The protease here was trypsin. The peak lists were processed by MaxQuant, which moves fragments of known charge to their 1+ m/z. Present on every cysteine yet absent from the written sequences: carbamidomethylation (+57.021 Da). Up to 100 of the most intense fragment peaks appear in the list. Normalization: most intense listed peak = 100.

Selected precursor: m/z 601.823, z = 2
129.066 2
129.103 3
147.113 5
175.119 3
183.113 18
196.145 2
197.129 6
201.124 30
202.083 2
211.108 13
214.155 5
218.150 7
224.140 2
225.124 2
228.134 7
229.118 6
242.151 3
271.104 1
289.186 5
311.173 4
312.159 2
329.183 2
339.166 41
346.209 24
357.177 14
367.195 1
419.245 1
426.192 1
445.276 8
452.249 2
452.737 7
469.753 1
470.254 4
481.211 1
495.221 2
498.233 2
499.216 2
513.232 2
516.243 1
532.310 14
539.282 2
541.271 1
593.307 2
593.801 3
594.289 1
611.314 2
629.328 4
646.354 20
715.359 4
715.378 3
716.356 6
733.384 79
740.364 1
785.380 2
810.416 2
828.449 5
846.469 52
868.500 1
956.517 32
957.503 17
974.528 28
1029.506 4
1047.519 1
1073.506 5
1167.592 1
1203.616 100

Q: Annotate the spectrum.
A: y1 (147.113) | y2 (218.150) | y3 (289.186) | y4 (346.209) | y5 (445.276) | y6 (532.310) | y7 (646.354) | y8 (733.384) | y8++ (367.195) | y9 (846.469) | y10 (974.528) | b2 (229.118) | b3 (357.177) | y1-H2O (129.103) | y7-NH3 (629.328) | y8-H2O (715.378) | y8-NH3 (716.356) | y9-H2O (828.449) | y10-H2O (956.517) | y10-NH3 (957.503) | b2-H2O (211.108) | b3-H2O (339.166) | b4-H2O (452.249) | b5-H2O (539.282) | b7-H2O (740.364) | a2 (201.124) | a3 (329.183) | precursor-NH3++ (593.307) | internal-GA (129.066) | internal-SN (202.083) | internal-QL-CO (214.155) | internal-VQ (228.134) | internal-QL (242.151)

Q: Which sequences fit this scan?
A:
- EVQLSNSVGAAK, 0.99

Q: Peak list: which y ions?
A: y1, y2, y3, y4, y5, y6, y7, y8, y9 and y10.

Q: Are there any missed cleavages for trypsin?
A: The peptide contains none.

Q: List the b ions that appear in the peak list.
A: b2 and b3.